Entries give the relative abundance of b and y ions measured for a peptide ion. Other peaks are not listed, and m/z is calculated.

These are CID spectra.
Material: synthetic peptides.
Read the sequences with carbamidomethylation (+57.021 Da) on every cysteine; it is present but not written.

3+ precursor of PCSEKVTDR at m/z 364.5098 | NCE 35
175.119 (195) y1
196.100 (13) y3++
245.635 (226) y4++
258.091 (142) b2
290.146 (128) y2
301.634 (108) b5++
309.682 (139) y5++
345.123 (110) b3
351.168 (558) b6++
374.203 (24) y6++
391.194 (999) y3
401.692 (40) b7++
417.719 (340) y7++
459.205 (164) b8++
474.165 (221) b4
490.262 (430) y4
497.735 (774) y8++
602.260 (266) b5
618.357 (16) y5
701.329 (2) b6
747.400 (5) y6
802.376 (1) b7

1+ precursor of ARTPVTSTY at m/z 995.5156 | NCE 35
283.129 (27) y2
329.193 (266) b3
370.161 (11) y3
426.246 (12) b4
471.209 (79) y4
525.314 (252) b5
570.277 (30) y5
626.362 (143) b6
667.330 (848) y6
713.394 (342) b7
768.377 (508) y7
814.442 (999) b8
924.479 (104) y8

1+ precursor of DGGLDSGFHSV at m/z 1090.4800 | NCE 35
342.177 (371) y3
343.161 (225) b4
458.188 (29) b5
489.246 (99) y4
545.220 (111) b6
546.267 (208) y5
602.242 (61) b7
633.299 (884) y6
748.326 (229) y7
749.310 (636) b8
861.410 (70) y8
886.369 (999) b9
918.432 (122) y9
973.401 (498) b10
975.453 (742) y10

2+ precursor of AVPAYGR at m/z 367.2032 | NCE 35
171.113 (114) b2
175.119 (2) y1
232.140 (3) y2
233.624 (1) y4++
268.166 (3) b3
282.150 (999) y5++
339.203 (6) b4
395.204 (10) y3
466.241 (7) y4
502.266 (3) b5
559.287 (1) b6
563.294 (348) y5
662.362 (1) y6

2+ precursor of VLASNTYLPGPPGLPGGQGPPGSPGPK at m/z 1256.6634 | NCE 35
398.240 (24) y4
485.272 (7) y5
542.293 (2) y6
566.791 (1) y13++
586.320 (4) b6
639.346 (5) y7
700.370 (3) y16++
736.399 (36) y8
748.896 (10) y17++
749.383 (26) b7
777.407 (2) y18++
793.420 (60) y9
862.467 (113) b8
921.479 (7) y10
959.520 (8) b9
978.500 (14) y11
1016.541 (41) b10
1035.522 (9) y12
1113.594 (9) b11
1115.069 (26) y24++
1132.575 (375) y13
1210.647 (4) b12
1245.659 (9) y14
1267.668 (3) b13
1302.680 (9) y15
1380.752 (177) b14
1399.733 (18) y16
1477.805 (3) b15
1496.786 (119) y17
1534.826 (6) b16
1553.807 (34) y18
1591.848 (8) b17
1650.860 (999) y19
1719.906 (33) b18
1763.944 (82) y20
1776.928 (27) b19
1873.981 (1) b20
1927.007 (15) y21
1971.033 (1) b21

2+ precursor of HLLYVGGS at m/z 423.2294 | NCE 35
163.071 (172) y2
220.093 (160) y3
251.150 (408) b2
313.687 (81) b5++
319.161 (198) y4
342.197 (322) b6++
364.234 (420) b3
370.708 (770) b7++
482.225 (18) y5
527.298 (311) b4
595.309 (81) y6
626.366 (999) b5
683.388 (577) b6
708.393 (10) y7
740.409 (207) b7

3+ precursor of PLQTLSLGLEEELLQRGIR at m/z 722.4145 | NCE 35
211.144 (22) b2
251.166 (2) y4++
288.203 (26) y2
315.196 (14) y5++
339.203 (97) b3
345.224 (6) y3
428.280 (153) y7++
440.250 (27) b4
492.801 (28) y8++
501.326 (9) y4
553.334 (34) b5
557.322 (34) y9++
621.844 (50) y10++
629.384 (28) y5
640.366 (99) b6
678.386 (134) y11++
706.896 (270) y12++
753.451 (30) b7
763.438 (124) y13++
806.954 (468) y14++
810.472 (28) b8
855.552 (39) y7
863.497 (208) y15++
911.009 (25) b16++
914.020 (701) y16++
923.556 (31) b9
939.520 (47) b17++
978.050 (999) y17++
984.595 (43) y8
1034.592 (130) y18++
1052.599 (10) b10
1113.637 (11) y9
1181.641 (8) b11
1242.680 (14) y10
1310.684 (8) b12
1536.852 (2) b14